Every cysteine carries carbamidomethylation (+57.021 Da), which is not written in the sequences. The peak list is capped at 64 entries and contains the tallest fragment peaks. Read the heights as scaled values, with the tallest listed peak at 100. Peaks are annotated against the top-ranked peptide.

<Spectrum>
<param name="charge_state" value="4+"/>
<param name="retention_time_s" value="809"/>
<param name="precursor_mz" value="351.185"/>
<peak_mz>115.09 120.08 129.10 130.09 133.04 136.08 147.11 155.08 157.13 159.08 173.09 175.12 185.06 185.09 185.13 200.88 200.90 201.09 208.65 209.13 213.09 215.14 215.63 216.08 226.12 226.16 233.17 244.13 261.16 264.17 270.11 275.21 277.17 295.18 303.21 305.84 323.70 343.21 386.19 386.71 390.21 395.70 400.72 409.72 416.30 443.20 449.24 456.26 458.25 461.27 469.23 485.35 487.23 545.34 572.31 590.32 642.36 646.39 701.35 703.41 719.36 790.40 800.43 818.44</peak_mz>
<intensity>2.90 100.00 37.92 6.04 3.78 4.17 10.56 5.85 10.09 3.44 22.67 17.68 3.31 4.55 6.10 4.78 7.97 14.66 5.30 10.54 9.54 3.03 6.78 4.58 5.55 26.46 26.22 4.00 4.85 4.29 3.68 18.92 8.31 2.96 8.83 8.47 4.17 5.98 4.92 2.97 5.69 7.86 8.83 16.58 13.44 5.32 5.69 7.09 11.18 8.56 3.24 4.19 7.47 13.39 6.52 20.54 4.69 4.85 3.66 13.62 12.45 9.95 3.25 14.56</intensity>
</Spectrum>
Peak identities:
* 175.12 = y1
* 303.21 = y2
* 416.30 = y3
* 208.65 = y3++
* 545.34 = y4
* 646.39 = y5
* 323.70 = y5++
* 703.41 = y6
* 818.44 = y7
* 409.72 = y7++
* 458.25 = y8++
* 305.84 = y8+++
* 226.16 = b2
* 386.19 = b3
* 487.23 = b4
* 264.17 = y4-H2O++
* 343.21 = y6-H2O++
* 800.43 = y7-H2O
* 400.72 = y7-H2O++
* 449.24 = y8-H2O++
* 209.13 = b2-NH3
* 469.23 = b4-H2O
* 270.11 = int. PDG
* 133.04 = immonium C(cam)
Plausible peptides: {"KPCTPDGTELKR": 0.99}
Modifications: only the fixed ones | Explained intensity: 33% | Observed mass: 1400.711 Da
Likely co-fragmented peptide: FLAEEADKK (3+), giving y1 147.11, b2 261.16, y2 275.21, y4 461.27, y5 590.32, y6 719.36, y7 790.40

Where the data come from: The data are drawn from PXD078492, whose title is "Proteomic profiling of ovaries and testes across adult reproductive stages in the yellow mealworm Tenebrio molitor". Material from Tenebrio molitor was analysed. Sample details: material: ovary; time: 1 days post-eclosion. Proteolysis was carried out with trypsin. Precursors were fragmented using HCD; instrument: Q Exactive HF.